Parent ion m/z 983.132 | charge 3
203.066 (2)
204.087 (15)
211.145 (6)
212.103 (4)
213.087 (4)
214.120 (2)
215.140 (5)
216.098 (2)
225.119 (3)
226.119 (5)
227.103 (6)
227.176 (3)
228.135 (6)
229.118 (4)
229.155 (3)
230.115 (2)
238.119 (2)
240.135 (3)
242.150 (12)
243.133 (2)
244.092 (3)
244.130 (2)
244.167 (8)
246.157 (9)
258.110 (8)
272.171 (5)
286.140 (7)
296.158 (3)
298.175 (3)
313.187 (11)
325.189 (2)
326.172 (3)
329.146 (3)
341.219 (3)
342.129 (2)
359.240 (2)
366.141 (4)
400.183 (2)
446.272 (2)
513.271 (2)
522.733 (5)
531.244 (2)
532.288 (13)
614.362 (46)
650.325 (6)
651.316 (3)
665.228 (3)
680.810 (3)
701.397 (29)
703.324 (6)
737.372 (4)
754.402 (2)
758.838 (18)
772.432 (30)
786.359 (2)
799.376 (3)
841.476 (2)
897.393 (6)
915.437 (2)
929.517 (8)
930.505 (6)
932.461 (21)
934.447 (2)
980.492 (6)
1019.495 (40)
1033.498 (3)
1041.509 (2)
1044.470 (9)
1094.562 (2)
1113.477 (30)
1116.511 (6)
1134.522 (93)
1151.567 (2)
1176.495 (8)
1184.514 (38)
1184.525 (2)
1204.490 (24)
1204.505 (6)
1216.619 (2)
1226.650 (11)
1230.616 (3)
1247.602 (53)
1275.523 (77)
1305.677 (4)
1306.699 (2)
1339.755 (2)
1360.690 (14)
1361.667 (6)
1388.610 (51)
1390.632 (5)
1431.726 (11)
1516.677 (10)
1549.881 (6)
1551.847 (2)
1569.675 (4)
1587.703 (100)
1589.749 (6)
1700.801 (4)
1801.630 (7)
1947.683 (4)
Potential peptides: {"[Carbamidomethyl]-LDNLHSC[Carbamidomethyl]FC[Carbamidomethyl]ALQALIDSC[Carbamidomethyl]ASPASLAR": "40%", "LD[Carbamidomethyl]NLHSC[Carbamidomethyl]FC[Carbamidomethyl]ALQALIDSC[Carbamidomethyl]ASPASLAR": "25%"}
Measured neutral mass: 2946.374 Da
Ion assignments under the best match:
mz,ion
1587.70,b13
1134.52,y11
1275.52,b10
1247.60,y12
1388.61,b11
614.36,y6
1019.50,y10
772.43,y8
701.40,y7
1204.49,b9
932.46,y9
758.84,b12^2
1360.69,y13
242.15,int(LQ)
1431.73,y14
313.19,int(ALQ)
1516.68,b12
246.16,y2
1044.47,b8
1176.50,a9
286.14,b2
1116.51,y11-H2O
228.14,int(NL)
897.39,b7
650.33,b5
522.73,b8^2
1569.68,b13-H2O
1700.80,b14
229.12,int(ID)
227.18,int(LI)
915.44,y9-NH3
400.18,b3
446.27,y4
513.27,b4
359.24,y3
203.07,int(DS)

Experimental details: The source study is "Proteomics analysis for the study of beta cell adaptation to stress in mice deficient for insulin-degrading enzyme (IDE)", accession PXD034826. The sample comes from Mus musculus. Proteolytic enzyme: trypsin. Instrument of acquisition: timsTOF. Charge deconvolution was applied to those fragments whose charge was readable.